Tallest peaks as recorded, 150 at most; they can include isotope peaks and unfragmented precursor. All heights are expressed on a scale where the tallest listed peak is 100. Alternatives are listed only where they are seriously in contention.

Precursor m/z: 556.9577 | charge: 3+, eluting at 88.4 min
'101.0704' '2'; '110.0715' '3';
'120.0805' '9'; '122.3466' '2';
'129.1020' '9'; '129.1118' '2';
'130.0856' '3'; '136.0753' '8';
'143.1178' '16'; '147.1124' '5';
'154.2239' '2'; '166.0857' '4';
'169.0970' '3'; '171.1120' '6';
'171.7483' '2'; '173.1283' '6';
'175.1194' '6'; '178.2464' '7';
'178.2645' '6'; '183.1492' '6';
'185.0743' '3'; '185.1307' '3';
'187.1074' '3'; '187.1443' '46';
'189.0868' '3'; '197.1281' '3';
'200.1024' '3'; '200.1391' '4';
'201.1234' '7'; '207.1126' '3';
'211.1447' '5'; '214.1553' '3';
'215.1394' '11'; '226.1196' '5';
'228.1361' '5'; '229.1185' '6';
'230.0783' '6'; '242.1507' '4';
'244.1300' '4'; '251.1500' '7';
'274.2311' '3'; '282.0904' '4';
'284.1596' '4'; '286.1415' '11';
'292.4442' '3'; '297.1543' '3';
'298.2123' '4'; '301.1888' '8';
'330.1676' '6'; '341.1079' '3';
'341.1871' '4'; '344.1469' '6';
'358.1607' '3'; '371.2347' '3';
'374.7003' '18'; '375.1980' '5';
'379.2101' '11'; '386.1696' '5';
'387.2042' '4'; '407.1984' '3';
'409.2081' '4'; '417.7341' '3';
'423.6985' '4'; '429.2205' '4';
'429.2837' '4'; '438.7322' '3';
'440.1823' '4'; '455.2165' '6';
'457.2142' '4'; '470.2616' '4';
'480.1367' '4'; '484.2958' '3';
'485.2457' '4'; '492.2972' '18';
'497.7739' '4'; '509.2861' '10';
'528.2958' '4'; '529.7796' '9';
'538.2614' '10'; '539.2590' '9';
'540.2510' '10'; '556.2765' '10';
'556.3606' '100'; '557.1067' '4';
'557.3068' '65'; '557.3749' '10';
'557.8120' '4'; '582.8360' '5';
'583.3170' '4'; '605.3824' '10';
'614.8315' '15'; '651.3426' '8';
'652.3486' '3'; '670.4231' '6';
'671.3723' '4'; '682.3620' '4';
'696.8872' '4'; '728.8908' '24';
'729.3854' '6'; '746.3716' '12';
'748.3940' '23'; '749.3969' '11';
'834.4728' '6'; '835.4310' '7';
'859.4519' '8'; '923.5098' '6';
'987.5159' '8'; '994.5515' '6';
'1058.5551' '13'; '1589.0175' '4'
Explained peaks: 166.0857 (y1 +F), 409.2081 (y3 +DK), 538.2614 (y4 +E), 651.3426 (y5 +L), 748.3940 (y6 +P), 374.7003 (y6^2+), 835.4310 (y7 +S), 251.1500 (b2 +LH), 379.2101 (b3 +Q), 492.2972 (b4 +L), 605.3824 (b5 +L), 417.7341 (b7^2+ +ND), 455.2165 (internal PLED), 583.3170 (internal PLEDK), 101.0704 (imm. Q), 110.0715 (imm. H), 120.0805 (imm. F), 375.1980 (y6^2+ iso1), 652.3486 (y5 iso1), 749.3969 (y6 iso1)
Call: LHQLLNDSPLEDKF (confidence 0.99)
Modifications: none
Elemental formula: C75H117N19O24
Calculated mass: 1667.8519 Da
Precursor error: -0.4 ppm
Explained intensity: 19%
Backbone bonds with an ion: 10 of 13
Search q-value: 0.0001
Measured neutral mass: 1667.851 Da
Order not shown by the fragments: L1-H2, N6-D7, D12-K13

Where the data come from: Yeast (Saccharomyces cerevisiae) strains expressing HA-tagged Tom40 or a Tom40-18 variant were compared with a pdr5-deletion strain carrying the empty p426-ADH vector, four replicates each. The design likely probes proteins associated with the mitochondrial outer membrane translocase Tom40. The sample: organism: Saccharomyces cerevisiae. The peptides come from proteins digested with trypsin. Fragmentation = HCD.